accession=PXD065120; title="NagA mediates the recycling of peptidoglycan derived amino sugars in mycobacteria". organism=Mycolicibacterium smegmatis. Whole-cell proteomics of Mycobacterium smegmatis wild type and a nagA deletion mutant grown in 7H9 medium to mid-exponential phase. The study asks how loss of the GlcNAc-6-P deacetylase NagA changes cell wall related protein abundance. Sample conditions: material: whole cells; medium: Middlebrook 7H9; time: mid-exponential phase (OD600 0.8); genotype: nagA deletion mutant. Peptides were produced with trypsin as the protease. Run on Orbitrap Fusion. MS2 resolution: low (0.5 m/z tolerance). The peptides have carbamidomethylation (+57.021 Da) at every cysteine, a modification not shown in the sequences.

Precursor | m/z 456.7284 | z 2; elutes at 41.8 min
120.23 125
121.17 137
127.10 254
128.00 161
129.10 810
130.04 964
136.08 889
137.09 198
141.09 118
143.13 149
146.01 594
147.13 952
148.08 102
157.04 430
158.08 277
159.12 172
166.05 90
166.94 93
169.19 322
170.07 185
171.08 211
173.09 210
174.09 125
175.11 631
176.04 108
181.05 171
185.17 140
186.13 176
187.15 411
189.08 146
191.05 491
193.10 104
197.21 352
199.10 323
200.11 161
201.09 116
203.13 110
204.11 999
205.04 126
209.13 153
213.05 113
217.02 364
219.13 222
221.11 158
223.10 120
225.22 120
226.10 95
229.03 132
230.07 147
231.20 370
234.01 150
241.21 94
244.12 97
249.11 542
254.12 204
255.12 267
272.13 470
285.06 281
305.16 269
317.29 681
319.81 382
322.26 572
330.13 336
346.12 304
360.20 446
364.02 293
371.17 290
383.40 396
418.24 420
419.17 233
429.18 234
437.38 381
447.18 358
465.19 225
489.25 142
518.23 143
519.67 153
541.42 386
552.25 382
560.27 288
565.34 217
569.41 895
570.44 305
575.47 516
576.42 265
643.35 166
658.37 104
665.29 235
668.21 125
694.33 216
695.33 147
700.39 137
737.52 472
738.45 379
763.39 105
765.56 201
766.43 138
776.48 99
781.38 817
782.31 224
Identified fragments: 147.13 y1; 204.11 y2; 317.29 y3; 418.24 y4; 565.34 y5; 694.33 y6; 781.38 y7; 219.13 b2; 129.10 y1-18; 186.13 y2-18; 763.39 y7-18; 330.13 b3-18; 191.05 a2; 782.31 y7 isotope
Shortlist:
* MSEFTLGK, almost certain, 99%
Modified residues: none | Theoretical neutral mass: 911.4423 Da | Matched intensity: 23% | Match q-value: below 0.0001 | Protein: Succinate semialdehyde dehydrogenase (MSMEI_5386, I7G7Z8) | Protein positions: 313-320 | Taxon: Mycolicibacterium smegmatis | Order not shown by the fragments: none